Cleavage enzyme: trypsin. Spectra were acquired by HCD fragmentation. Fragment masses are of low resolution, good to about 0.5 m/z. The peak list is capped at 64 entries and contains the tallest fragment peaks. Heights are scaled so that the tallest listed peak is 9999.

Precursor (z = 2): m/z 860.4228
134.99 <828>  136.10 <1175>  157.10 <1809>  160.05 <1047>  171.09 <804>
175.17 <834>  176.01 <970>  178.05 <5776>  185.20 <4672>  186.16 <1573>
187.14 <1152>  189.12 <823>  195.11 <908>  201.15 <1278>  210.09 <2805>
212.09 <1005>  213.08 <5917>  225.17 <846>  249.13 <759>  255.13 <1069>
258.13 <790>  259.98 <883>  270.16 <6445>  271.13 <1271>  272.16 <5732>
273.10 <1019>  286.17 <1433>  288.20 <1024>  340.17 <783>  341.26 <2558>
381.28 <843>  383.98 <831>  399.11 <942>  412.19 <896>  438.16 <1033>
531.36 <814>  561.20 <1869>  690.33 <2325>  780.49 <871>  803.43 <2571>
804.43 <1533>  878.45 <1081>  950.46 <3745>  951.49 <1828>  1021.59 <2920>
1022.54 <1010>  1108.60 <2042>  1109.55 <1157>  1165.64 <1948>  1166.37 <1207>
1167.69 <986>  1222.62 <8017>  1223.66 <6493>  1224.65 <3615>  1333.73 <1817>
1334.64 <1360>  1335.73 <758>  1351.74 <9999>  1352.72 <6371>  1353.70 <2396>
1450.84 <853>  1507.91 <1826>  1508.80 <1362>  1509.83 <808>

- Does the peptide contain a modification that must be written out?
  Yes, record carbamidomethylation on C13.

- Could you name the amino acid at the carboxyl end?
  Arginine (R)

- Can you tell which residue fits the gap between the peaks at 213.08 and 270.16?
  The spacing of 57.08 matches glycine (G), whose residue mass is 57.02.

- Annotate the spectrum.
  175.17 [y1]; 272.16 [y2]; 561.20 [y4]; 690.33 [y5]; 803.43 [y6]; 950.46 [y7]; 1021.59 [y8]; 1108.60 [y9]; 1165.64 [y10]; 1222.62 [y11]; 1351.74 [y12]; 1450.84 [y13]; 1507.91 [y14]; 213.08 [b2]; 270.16 [b3]; 157.10 [y1-H2O]; 255.13 [y2-NH3]; 1333.73 [y12-H2O]; 195.11 [b2-H2O]; 185.20 [a2]; 341.26 [a4]; 804.43 [y6 M+1]; 951.49 [y7 M+1]; 1022.54 [y8 M+1]; 1109.55 [y9 M+1]; 1223.66 [y11 M+1]; 1334.64 [y12-H2O M+1]; 1352.72 [y12 M+1]; 1508.80 [y14 M+1]

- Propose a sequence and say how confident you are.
  VLGVEGGSAFLEC(+57.02)EPR
Confidence in the match: near certain
Lower-ranked matches: none close

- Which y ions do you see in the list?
  y1, y2, y4, y5, y6, y7, y8, y9, y10, y11, y12, y13 and y14.

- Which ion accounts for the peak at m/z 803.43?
  m/z 803.43 is identified as y6, representing the last 6 residues (LECEPR), charge 1+.

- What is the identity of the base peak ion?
  m/z 1351.74 is due to y12, that is, the last 12 residues (EGGSAFLECEPR), charge 1+.